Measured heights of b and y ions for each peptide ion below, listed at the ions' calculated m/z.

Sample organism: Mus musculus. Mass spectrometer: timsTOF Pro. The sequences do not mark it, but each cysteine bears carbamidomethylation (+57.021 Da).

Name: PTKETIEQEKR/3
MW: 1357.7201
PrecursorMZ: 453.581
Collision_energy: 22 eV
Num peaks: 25
303.214 22 y2+
327.203 13 b3+
335.692 22 b6++
345.182 15 y5++
400.213 22 b7++
401.725 31 y6++
432.257 18 y3+
452.248 40 y7++
456.245 24 b4+
464.243 18 b8++
516.770 43 y8++
528.764 16 b9++
557.293 39 b5+
560.315 44 y4+
580.817 80 y9++
592.812 3 b10++
631.341 100 y10++
670.377 21 b6+
689.358 79 y5+
799.420 20 b7+
802.442 12 y6+
903.489 14 y7+
927.478 12 b8+
1032.532 13 y8+
1056.521 13 b9+

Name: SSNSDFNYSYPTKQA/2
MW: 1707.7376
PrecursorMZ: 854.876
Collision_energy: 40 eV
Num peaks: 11
346.208 77 y3+
447.256 91 y4+
491.173 43 b5+
544.309 42 y5+
638.242 10 b6+
707.372 63 y6+
752.285 26 b7+
794.404 100 y7+
915.348 70 b8+
957.468 12 y8+
1071.510 21 y9+

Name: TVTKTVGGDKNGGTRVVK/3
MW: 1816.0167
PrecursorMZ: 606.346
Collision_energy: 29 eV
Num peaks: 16
302.171 10 b3+
415.746 100 y8++
479.793 90 y9++
531.314 57 b5+
579.809 55 b12++
594.328 73 y12++
643.862 70 y13++
694.386 60 y14++
716.441 56 y7+
758.434 70 y15++
808.958 86 y16++
830.484 23 y8+
835.963 59 b17++
859.452 60 b9+
958.579 50 y9+
987.547 53 b10+

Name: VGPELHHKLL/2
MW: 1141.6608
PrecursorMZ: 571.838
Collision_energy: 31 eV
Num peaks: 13
373.281 40 y3+
383.193 45 b4+
496.277 100 b5+
510.340 48 y4+
633.336 71 b6+
647.399 51 y5+
760.483 69 y6+
770.394 51 b7+
889.525 51 y7+
898.489 36 b8+
986.578 54 y8+
1011.573 20 b9+
1043.600 31 y9+

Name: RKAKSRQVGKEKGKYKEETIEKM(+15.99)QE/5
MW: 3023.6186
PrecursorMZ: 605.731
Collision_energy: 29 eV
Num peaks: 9
423.154 62 y3+
477.801 100 b8++
506.312 86 b9++
551.249 95 y4+
634.881 59 b11++
680.292 88 y5+
793.376 68 y6+
894.424 96 y7+
1023.466 33 y8+